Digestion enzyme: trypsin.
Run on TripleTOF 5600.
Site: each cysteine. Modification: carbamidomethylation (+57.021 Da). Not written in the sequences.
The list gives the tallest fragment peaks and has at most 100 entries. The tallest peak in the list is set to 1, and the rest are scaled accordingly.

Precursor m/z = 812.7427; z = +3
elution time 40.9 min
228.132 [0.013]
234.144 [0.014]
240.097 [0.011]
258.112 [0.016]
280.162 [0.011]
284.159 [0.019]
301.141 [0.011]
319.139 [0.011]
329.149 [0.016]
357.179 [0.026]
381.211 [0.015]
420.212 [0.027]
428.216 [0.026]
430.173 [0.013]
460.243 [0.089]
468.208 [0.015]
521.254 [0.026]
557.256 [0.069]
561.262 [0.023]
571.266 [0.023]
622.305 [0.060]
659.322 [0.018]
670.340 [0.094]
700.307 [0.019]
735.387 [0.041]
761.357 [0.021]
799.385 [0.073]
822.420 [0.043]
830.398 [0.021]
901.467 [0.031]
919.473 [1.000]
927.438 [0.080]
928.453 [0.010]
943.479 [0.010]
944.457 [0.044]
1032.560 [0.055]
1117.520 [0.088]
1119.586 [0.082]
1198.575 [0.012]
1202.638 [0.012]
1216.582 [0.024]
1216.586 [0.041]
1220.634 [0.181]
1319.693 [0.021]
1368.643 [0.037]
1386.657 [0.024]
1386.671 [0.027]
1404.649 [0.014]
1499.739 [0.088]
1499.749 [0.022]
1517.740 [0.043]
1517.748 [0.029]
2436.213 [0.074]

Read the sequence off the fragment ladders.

The precursor at m/z 812.7427 with charge 3+ has a neutral mass of 2435.206 Da.

Start at 19.018 (water plus a proton) and follow the y series from the C-terminus:
y2 234.144: +215.126 = a gap, perhaps K + S
y? 420.212: +186.068 = a gap, perhaps W, or A + D, or E + G
y? 521.254: +101.042 = T
y? 622.305: +101.051 = T
y? 735.387: +113.082 = L/I
y? 822.420: +87.033 = S
y? 919.473: +97.053 = P
y? 1032.560: +113.087 = L/I
y? 1119.586: +87.026 = S
y? 1220.634: +101.048 = T
y? 1319.693: +99.059 = V
Mass difference, last y ion to MH+: 1116.52 = residues not identified by this step

From a start of one proton (1.007), the b ions read from the N-terminal end:
b? 228.132: +227.125 = a gap, perhaps A + R, or L/I + N, or Q + V
b? 357.179: +129.047 = E
b? 428.216: +71.037 = A
b? 557.256: +129.040 = E
b? 670.340: +113.084 = L/I
b? 799.385: +129.045 = E
b? 927.438: +128.053 = Q
b? 1117.520: +190.082 = W(+3.99)
b? 1216.586: +99.066 = V
b? 1404.649: +188.063 = a gap, perhaps G + M, or S + T
b? 1517.748: +113.099 = L/I

Putting the steps together: (227.125 Da)EAELEQW(kyn)VTSLPSLTT(186.068 Da)(215.126 Da). This is not a full sequence. L is written for L/I.

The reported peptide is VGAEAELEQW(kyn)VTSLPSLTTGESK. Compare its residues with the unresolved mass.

227.125: VGA, 227.127 by calculation
186.068: GE, 186.064 by calculation
215.126: SK, 215.127 by calculation
Whole peptide: calculated 2435.207 Da, measured 2435.206.

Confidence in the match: 90%
Matched peaks: 234.144 y2+, 420.212 y4+, 521.254 y5+, 622.305 y6+, 735.387 y7+, 822.420 y8+, 919.473 y9+, 460.243 y9++, 1032.560 y10+, 1119.586 y11+, 1220.634 y12+, 1319.693 y13+, 228.132 b3+, 357.179 b4+, 428.216 b5+, 557.256 b6+, 670.340 b7+, 799.385 b8+, 927.438 b9+, 1117.520 b10+, 1216.586 b11+, 1404.649 b13+, 1517.748 b14+, 901.467 y9-H2O+, 1202.638 y12-H2O+, 1198.575 b11-H2O+, 1386.657 b13-H2O+, 1499.739 b14-H2O+, 2436.213 precursor+, 319.139 QW(kyn) internal